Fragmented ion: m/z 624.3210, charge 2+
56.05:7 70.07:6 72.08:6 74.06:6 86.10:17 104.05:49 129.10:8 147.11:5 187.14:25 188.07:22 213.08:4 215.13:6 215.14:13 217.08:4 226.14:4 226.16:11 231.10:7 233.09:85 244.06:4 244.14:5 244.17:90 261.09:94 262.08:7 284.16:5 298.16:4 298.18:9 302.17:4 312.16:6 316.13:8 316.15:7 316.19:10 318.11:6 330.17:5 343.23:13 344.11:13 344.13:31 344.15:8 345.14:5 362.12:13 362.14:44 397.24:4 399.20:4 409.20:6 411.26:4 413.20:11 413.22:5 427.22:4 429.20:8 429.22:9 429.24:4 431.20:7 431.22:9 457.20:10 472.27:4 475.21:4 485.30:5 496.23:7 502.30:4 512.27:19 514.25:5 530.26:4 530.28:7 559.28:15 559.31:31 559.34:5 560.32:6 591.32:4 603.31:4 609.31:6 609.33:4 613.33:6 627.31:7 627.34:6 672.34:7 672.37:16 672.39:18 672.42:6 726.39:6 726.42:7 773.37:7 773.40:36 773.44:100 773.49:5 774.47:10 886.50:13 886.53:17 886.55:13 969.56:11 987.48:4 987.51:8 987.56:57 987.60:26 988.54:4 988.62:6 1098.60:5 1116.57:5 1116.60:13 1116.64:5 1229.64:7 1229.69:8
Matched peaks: 70.07 immonium P, 72.08 immonium V, 74.06 immonium T, 86.10 immonium L/I, 104.05 immonium M, 129.10 y1-18, 147.11 y1, 187.14 int. TI-28, 213.08 int. ET-18, 215.14 int. TI, 217.08 int. SE, 226.16 y2-18, 231.10 int. ET, 233.09 a2, 244.17 y2, 261.09 b2, 284.16 int. TIS-18, 302.17 int. TIS, 312.16 int. ISE-18, 316.15 int. SEV, 330.17 int. ISE, 343.23 y3, 344.13 b3-18, 362.14 b3, 413.20 int. SEVP, 429.24 int. ISEV, 431.22 int. TISE, 457.20 b4-18, 472.27 y4, 475.21 b4, 559.31 y5, 672.39 y6, 773.44 y7, 886.53 y8, 969.56 y9-18, 987.56 y9, 1098.60 y10-18, 1116.60 y10
Leading candidate: METITISEVPK, probability 99%
Formula: C54H94N12O19S
Calculated monoisotopic mass: 1246.6479 Da
Mass error: -16.4 ppm
Backbone bonds with an ion: 10 of 10
Protein match: Asparagine--tRNA ligase (asnS, A5VMP9)
Observed mass: 1246.627 Da
Residues whose order the peaks leave open: none

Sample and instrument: The study characterizes membrane vesicles shed by Lactobacillus species and compares the protein content of purified vesicles with that of the producing cell pellets. Vesicles and pellets were harvested at 60 h from anaerobic MRS cultures in biological triplicate and analysed by shotgun proteomics. The sample: organism: Lactobacillus reuteri; strain: ATCC 23272; material: cell pellet; time: 60 h growth; medium: MRS broth, anaerobic. Protease for the digest: trypsin. Instrument for these spectra: TripleTOF 5600.